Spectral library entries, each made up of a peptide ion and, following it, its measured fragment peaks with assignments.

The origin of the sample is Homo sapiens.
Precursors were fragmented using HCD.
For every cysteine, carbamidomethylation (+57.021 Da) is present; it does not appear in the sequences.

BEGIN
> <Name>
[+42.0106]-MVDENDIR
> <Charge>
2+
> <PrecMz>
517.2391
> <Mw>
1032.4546
761.35 ... 100 (y6)
288.21 ... 70 (y2)
646.32 ... 47 (y5)
860.41 ... 35 (y7)
146.06 ... 19 (a1)
215.10 ... 19 (int(VD))
175.12 ... 17 (y1)
174.06 ... 16 (b1)
187.11 ... 10 (int(VD-CO))
744.32 ... 9 (y6-NH3)
628.31 ... 7 (y5-H2O)
273.13 ... 6 (b2)
245.08 ... 6 (int(DE))
629.30 ... 6 (y5-NH3)
403.24 ... 5 (y3)
169.10 ... 5
143.12 ... 5
474.15 ... 4 (int(DEND))
743.34 ... 4 (y6-H2O)
129.10 ... 4
147.11 ... 4
759.47 ... 3
136.08 ... 3
344.15 ... 3 (int(VDE))
260.20 ... 3
171.08 ... 3
748.38 ... 3
110.07 ... 2
842.41 ... 2 (y7-H2O)
217.08 ... 2 (int(DE-CO))
271.18 ... 2 (y2-NH3)
573.22 ... 2
120.08 ... 2
843.40 ... 2 (y7-NH3)
171.11 ... 2
430.71 ... 2 (y7++)
158.09 ... 2 (y1-NH3)
500.26 ... 2
535.28 ... 2
772.33 ... 2
END
Match probability: 0.99

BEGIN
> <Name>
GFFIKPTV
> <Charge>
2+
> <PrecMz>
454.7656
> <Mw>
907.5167
120.08 ... 100 (Imm-F)
177.10 ... 81 (a2)
129.10 ... 48
316.19 ... 40 (y3)
86.10 ... 30 (Imm-L/I)
444.28 ... 24 (y4)
205.10 ... 15 (b2)
72.08 ... 14 (Imm-V)
233.16 ... 13 (int(FI-CO))
70.07 ... 13 (Imm-P)
557.37 ... 12 (y5)
84.08 ... 10 (Imm-K-NH3)
199.11 ... 8 (int(PT))
704.43 ... 8 (y6)
118.09 ... 6 (y1)
352.17 ... 6 (b3)
219.13 ... 5 (y2)
261.16 ... 5 (int(FI))
426.27 ... 4 (y4-H2O)
226.15 ... 4 (int(KP))
298.18 ... 4 (y3-H2O)
389.26 ... 4 (int(FIK))
352.72 ... 3 (y6++)
680.35 ... 3
242.19 ... 3 (int(IK))
200.14 ... 3
147.11 ... 3
244.17 ... 3
694.41 ... 3
110.07 ... 3
136.08 ... 2
175.12 ... 2
587.35 ... 2
187.14 ... 2
171.11 ... 1 (int(PT-CO))
307.14 ... 1
316.23 ... 1
102.06 ... 1
444.34 ... 1
86.10 ... 1
END
Match probability: 0.99

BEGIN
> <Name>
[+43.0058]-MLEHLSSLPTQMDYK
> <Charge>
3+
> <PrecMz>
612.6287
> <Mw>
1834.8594
882.40 ... 100 (y7)
823.38 ... 69 (b7-H2O)
310.18 ... 49 (y2)
667.33 ... 42 (b5)
785.35 ... 40 (y6)
554.24 ... 37 (b4)
805.37 ... 37
711.88 ... 33
441.71 ... 31 (y7++)
573.23 ... 30 (int(PTQMD))
795.33 ... 30
864.39 ... 26 (y7-H2O)
301.19 ... 23
936.46 ... 22 (b8-H2O)
841.38 ... 21 (b7)
754.36 ... 19 (b6)
684.30 ... 18 (y5)
556.24 ... 17 (y4)
129.10 ... 16 (y1-H2O)
147.11 ... 16 (y1)
736.34 ... 14 (b6-H2O)
555.23 ... 14
425.20 ... 12 (y3)
159.09 ... 11
175.05 ... 11 (b1)
380.19 ... 11 (int(LEH))
136.08 ... 10 (Imm-Y)
486.16 ... 10
290.13 ... 10
664.11 ... 9
761.41 ... 9
624.32 ... 9
780.37 ... 9
327.17 ... 9 (int(PTQ))
251.15 ... 8 (int(HL))
762.37 ... 8
199.11 ... 8 (int(PT))
649.33 ... 7
171.11 ... 7 (int(PT-CO))
130.09 ... 7 (y1-NH3)
END
Match probability: 0.99